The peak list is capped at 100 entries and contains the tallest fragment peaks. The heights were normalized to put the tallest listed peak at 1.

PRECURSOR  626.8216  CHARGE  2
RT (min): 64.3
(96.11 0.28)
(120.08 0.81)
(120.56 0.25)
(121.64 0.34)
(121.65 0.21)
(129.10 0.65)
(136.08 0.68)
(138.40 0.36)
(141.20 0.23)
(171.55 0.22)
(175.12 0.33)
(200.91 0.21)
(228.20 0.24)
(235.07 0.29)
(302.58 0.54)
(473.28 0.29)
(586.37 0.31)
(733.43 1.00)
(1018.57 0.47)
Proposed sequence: M[Oxidation]SDGLFLNLAR [confident]
PTMs: oxidation on M1
Chemical formula: C54H89N15O17S
Theoretical neutral mass: 1251.6282 Da
Share of listed intensity explained: 45%
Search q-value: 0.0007
Protein: Isocitrate dehydrogenase [NAD] subunit 2, mitochondrial (ASPBRDRAFT_511333, A0A1L9UPW0)
Position in protein: 228-238
Observed mass: 1251.629 Da
Assignments:
mz,ion
733.43,y6
120.08,F immonium
1018.57,y9
175.12,y1
586.37,y5
235.07,b2
473.28,y4

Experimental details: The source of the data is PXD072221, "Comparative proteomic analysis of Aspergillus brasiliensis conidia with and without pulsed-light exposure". This sample is of Aspergillus brasiliensis CBS 101740 origin. Protein cleavage by trypsin. Tandem mass spectra were obtained on Q Exactive HF.